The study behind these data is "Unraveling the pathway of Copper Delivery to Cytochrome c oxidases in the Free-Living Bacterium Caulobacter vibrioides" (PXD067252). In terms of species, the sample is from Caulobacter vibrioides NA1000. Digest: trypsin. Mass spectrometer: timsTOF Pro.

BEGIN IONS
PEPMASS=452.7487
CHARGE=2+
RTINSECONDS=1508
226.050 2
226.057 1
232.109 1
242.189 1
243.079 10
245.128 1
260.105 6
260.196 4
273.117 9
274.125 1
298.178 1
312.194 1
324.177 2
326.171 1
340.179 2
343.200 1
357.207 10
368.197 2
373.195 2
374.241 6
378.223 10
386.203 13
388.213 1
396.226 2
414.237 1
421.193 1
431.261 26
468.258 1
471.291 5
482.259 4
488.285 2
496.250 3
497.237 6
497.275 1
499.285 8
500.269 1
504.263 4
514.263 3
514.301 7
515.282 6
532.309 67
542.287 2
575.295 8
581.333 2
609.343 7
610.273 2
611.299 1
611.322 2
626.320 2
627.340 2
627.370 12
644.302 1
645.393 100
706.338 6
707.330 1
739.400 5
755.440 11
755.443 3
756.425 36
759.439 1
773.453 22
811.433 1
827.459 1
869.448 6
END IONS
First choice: MQITGNLK
Estimated confidence: 99%
Other possibilities: none in contention
Mods: none
Error: -2.1 ppm
Intensity explained: 72%
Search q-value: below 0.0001
Protein match: Lon protease (lon, B8GX12)
Species: Caulobacter vibrioides
Neutral mass: 903.483 Da
Stretches of unproven order: L7-K8
What each peak is: 645.393 y6; 532.309 y5; 756.425 y7-NH3; 431.261 y4; 773.453 y7; 386.203 internal-ITGN; 755.440 y7-H2O; 378.223 y7-H2O²⁺; 243.079 b2-NH3; 273.117 internal-TGN; 514.301 y5-H2O; 374.241 y3; 515.282 y5-NH3; 260.105 b2; 260.196 y2; 373.195 b3; 414.237 y4-NH3; 343.200 internal-QIT; 232.109 a2